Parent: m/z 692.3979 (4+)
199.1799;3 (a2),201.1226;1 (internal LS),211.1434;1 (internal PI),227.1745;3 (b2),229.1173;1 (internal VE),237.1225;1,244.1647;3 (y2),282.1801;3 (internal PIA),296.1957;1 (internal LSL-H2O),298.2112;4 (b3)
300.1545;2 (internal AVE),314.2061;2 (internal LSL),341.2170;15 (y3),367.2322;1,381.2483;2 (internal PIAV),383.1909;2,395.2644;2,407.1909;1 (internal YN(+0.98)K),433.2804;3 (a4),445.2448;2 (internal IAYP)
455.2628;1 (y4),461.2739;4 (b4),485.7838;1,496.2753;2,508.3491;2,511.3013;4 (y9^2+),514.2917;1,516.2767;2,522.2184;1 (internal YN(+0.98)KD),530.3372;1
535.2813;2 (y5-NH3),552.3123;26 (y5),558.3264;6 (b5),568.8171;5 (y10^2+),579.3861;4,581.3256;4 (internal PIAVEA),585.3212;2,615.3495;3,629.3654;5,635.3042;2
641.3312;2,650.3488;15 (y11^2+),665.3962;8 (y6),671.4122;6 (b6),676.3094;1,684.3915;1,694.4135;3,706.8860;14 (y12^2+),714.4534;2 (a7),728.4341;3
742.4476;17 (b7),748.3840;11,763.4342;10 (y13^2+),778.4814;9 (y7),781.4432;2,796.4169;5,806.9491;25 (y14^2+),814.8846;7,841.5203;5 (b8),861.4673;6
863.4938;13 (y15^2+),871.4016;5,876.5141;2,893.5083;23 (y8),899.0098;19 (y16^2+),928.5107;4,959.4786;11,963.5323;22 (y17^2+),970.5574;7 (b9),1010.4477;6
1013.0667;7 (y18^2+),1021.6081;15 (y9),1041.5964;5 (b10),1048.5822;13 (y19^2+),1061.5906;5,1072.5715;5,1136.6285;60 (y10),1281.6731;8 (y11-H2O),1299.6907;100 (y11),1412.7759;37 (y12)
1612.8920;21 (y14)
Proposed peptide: LIAYPIAVEALSLIYN(+0.98)KDLLPNPPK [very strong, 99%]
Modifications: deamidation on N16; Molecular formula: C132H212N28O36; Error: +0.2 ppm; Intensity explained: 84%; Cleavages seen: 22 of 24; Protein: Maltose/maltodextrin-binding periplasmic protein (malE, P0AEX9); Position in protein: 129-153; Species: Escherichia coli; Measured neutral mass: 2765.562 Da; Order not shown by the fragments: P24-K25

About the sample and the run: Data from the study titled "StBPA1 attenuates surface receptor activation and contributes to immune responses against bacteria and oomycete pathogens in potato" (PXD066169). The sample under study is from Solanum tuberosum. Recorded for this sample: material: recombinant protein (GST-StBPA) in vitro kinase reaction; treatment: MBP-StBAK1 kinase domain. Protein digestion was performed with trypsin. Acquisition was done on Q Exactive.